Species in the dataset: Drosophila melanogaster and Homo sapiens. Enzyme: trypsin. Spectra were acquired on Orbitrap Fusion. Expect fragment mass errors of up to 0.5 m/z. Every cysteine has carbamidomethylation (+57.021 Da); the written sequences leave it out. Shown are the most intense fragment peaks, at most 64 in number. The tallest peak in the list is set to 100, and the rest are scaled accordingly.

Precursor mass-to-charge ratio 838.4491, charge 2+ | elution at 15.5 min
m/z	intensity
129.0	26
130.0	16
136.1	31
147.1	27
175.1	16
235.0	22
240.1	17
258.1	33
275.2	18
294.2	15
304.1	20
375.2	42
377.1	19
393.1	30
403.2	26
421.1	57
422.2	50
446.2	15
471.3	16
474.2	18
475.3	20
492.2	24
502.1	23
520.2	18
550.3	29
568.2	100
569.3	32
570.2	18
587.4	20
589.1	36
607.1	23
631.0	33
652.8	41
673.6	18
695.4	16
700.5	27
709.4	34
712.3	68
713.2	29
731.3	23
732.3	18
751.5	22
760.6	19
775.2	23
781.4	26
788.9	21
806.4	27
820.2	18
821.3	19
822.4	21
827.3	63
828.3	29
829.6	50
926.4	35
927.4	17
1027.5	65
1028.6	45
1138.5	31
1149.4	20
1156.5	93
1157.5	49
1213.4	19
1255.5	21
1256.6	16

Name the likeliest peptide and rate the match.
VGTYVETVDGSPPVKK - high, 99%

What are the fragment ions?
a2 or y1-H2O 129.0
immonium Y 136.1
y1 147.1
b3-H2O 240.1
b3 258.1
y2 275.2
a4 393.1
b4-H2O 403.2
b4 421.1
y4 471.3
a5 492.2
b5-H2O 502.1
b5 520.2
y5-H2O 550.3
y5 568.2
y5 iso1 569.3
y7 712.3
y7 iso1 713.2
y14-H2O++ 751.5
y15++ 788.9
a8 821.3
y8 827.3
y8 iso1 828.3
precursor-H2O++ 829.6
y9 926.4
y9 iso1 927.4
y10 1027.5
y10 iso1 1028.6
y11 1156.5
y11 iso1 1157.5
y12 1255.5
y12 iso1 1256.6

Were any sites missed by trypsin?
missed=1; after K15.